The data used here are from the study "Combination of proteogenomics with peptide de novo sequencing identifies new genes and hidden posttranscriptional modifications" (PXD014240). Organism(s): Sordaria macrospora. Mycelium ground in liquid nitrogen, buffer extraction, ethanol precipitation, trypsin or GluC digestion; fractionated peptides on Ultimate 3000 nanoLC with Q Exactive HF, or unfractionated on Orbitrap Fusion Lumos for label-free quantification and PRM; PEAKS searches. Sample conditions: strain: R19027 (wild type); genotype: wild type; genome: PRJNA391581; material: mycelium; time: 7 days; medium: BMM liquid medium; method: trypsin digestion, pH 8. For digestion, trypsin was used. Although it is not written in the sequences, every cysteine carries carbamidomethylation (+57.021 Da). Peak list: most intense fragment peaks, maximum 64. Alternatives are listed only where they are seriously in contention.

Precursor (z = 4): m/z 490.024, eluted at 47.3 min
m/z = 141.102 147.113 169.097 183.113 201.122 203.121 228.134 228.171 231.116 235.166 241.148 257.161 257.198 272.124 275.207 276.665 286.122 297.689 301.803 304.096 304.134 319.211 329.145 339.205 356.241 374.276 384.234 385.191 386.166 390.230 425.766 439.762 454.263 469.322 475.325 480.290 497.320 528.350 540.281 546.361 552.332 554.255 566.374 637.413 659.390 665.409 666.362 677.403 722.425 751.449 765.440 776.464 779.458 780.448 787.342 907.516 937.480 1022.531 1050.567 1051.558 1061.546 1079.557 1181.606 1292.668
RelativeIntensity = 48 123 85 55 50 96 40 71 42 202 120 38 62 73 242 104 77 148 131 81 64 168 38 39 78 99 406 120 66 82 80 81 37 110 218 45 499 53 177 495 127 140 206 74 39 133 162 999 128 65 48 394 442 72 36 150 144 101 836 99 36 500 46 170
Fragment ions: 147.11 y1 | 275.21 y2 | 374.28 y3 | 475.33 y4 | 546.36 y5 | 677.40 y6 | 339.21 y6(2+) | 776.46 y7 | 907.52 y8 | 454.26 y8(2+) | 1022.53 y9 | 1079.56 y10 | 540.28 y10(2+) | 1292.67 y13 | 228.13 b2 | 384.23 b3 | 497.32 b4 | 297.69 b5(2+) | 665.41 b6 | 722.43 b7 | 779.46 b8 | 390.23 b8(2+) | 439.76 b9(2+) | 1050.57 b11 | 1181.61 b12 | 257.20 y2-H2O | 528.35 y5-H2O | 659.39 y6-H2O | 1061.55 y10-H2O | 480.29 b4-NH3 | 356.24 a3 | 469.32 a4 | 637.41 a6 | 141.10 internal-PA-CO | 169.10 internal-PA | 183.11 internal-TV-H2O | 201.12 internal-TV | 203.12 internal-MV-CO | 228.17 internal-VK | 231.12 internal-MV | 272.12 internal-VGD | 286.12 internal-MAT-H2O | 304.10 internal-GDM | 304.13 internal-MAT | 329.15 internal-GVGD
First choice: LNRLPAGGVGDMVMATVKK 0.99
PTMs: none
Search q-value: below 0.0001